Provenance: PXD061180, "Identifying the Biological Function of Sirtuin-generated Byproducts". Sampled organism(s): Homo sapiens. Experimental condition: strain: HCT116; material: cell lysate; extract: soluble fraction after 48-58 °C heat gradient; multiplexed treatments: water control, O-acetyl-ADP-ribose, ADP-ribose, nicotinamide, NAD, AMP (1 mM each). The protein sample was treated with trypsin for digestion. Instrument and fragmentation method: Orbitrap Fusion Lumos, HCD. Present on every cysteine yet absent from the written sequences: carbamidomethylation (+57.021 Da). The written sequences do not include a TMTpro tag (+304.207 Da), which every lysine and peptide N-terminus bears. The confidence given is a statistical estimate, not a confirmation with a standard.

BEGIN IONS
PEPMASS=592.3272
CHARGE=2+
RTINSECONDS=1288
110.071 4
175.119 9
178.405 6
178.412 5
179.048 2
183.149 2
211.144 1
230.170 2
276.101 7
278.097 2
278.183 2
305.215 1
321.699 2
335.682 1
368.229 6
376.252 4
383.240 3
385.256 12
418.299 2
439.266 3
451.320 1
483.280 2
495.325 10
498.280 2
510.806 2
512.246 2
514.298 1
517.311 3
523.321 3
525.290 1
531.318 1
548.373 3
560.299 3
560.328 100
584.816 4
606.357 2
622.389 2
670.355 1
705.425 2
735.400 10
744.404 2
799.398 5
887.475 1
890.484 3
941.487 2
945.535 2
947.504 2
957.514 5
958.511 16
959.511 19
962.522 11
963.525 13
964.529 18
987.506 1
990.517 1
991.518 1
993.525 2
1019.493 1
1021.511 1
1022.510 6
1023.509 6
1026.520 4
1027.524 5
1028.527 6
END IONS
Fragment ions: {"175.119": "y1", "385.256": "y3", "514.298": "y4", "376.252": "b1", "523.321": "b2", "670.355": "b3", "799.398": "b4", "368.229": "y3-NH3", "744.404": "y6-CH4SO", "606.357": "b3-CH4SO", "735.400": "b4-CH4SO", "945.535": "b6-CH4SO", "991.518": "b6-H2O", "495.325": "a2", "560.328": "precursor-CH4SO^2+", "305.215": "whole tag"}
Best hit: AFM(+15.99)EPLR
Conf.: 0.90
PTMs: oxidation on M3 | Share of listed intensity explained: 47% | From protein: Probable JmjC domain-containing histone demethylation protein 2C (JMJD1C, Q15652) | Position in protein: 962-968 | Species: Homo sapiens | Residues the ladder does not order: P5-L6